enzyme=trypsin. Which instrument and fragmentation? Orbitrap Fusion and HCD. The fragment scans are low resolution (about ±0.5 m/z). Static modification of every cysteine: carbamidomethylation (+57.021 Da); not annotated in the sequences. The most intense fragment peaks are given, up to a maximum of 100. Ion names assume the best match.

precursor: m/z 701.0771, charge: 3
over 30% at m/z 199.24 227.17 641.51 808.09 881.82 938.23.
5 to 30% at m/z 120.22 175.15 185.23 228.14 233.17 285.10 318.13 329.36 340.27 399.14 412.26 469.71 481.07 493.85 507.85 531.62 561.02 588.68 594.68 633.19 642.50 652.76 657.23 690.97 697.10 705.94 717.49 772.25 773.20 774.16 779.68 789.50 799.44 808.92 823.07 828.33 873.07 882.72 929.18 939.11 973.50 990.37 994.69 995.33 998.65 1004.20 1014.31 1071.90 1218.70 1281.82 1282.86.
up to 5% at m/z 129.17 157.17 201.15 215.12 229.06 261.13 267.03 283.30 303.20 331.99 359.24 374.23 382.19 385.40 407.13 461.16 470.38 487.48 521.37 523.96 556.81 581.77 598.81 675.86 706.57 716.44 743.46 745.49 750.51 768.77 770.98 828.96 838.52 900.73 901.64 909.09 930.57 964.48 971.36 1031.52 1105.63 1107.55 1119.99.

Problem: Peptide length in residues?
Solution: 18 residues in total.

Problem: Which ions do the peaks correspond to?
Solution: 120.22 = Imm-F | 175.15 = y1 | 199.24 = a2 | 227.17 = b2 | 303.20 = y2 | 340.27 = b3 | 641.51 = y11++ | 657.23 = y5 or b12-NH3++ | 697.10 = y12-H2O++ | 705.94 = y12++ | 772.25 = y6 | 779.68 = y13++ | 808.09 = y14++ | 881.82 = y15++ | 938.23 = y16++ | 994.69 = y17++ | 1031.52 = b9 | 1281.82 = y11 | 1282.86 = y11 isotope

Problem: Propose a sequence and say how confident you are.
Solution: ILLFGFEPNGLKDQLLKR
Confidence: 99%

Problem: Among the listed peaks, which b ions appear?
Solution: b2, b3 and b9.

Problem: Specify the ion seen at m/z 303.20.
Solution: Peak m/z 303.20 -> y2: the last 2 residues (KR), charge 1+.

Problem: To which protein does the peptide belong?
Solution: Formylmethanofuran--tetrahydromethanopterin formyltransferase (ffsA, A0ABF7PFI7), residues 77 to 94.

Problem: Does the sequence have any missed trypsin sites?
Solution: Yes: after K12 and K17 (2 in all).